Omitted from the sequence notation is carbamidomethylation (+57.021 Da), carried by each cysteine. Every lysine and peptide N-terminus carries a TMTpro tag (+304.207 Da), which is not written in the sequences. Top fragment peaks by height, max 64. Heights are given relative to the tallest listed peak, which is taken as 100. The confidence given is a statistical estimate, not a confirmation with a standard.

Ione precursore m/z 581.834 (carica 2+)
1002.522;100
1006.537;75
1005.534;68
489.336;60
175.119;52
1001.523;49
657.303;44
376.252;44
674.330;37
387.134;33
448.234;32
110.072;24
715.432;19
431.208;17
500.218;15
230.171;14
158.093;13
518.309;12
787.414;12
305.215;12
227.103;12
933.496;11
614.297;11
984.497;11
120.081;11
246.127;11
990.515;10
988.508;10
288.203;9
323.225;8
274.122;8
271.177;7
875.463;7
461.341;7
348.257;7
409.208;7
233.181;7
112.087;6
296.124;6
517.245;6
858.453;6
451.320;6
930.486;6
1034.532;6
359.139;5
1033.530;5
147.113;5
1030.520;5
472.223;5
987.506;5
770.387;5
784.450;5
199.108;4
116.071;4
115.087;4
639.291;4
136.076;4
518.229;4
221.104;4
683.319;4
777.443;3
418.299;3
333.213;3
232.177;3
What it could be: {"AIPECLR": 0.99}
Molecular formula: C44[13C]7H88N12[15N]2O14S; Intensity explained: 43%; Bond coverage: 5 of 6; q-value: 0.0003; Observed mass: 1161.653 Da; Order not fixed by the main ion series: P3-E4
Matched peaks:
| m/z | ion |
|---|---|
| 112.087 | imm. R-NH3 |
| 158.093 | y1-NH3 |
| 175.119 | y1 |
| 271.177 | y2-NH3 |
| 288.203 | y2 |
| 305.215 | whole tag |
| 348.257 | a1 |
| 376.252 | b1 |
| 387.134 | int. PEC |
| 431.208 | y3-NH3 |
| 448.234 | y3 |
| 461.341 | a2 |
| 489.336 | b2 |
| 500.218 | int. IPEC |
| 657.303 | y5-NH3 |
| 674.330 | y5 |
| 715.432 | b4 |
| 770.387 | y6-NH3 |
| 787.414 | y6 |
| 875.463 | b5 |

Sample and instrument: Host proteins cross-linked to influenza A haemagglutinin were knocked down by siRNA in A549 cells, and the effect on the host proteome and on haemagglutinin glycosylation after infection was measured. Full proteome and glycopeptide-enriched samples were TMT-labelled, pooled and pre-fractionated before LC-MS/MS; these runs are full-proteome fractions of one TMT set. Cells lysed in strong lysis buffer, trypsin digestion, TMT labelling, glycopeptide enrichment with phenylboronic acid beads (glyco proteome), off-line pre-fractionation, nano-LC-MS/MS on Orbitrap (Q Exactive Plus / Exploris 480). Enzyme: trypsin. Fragmentation mode: HCD.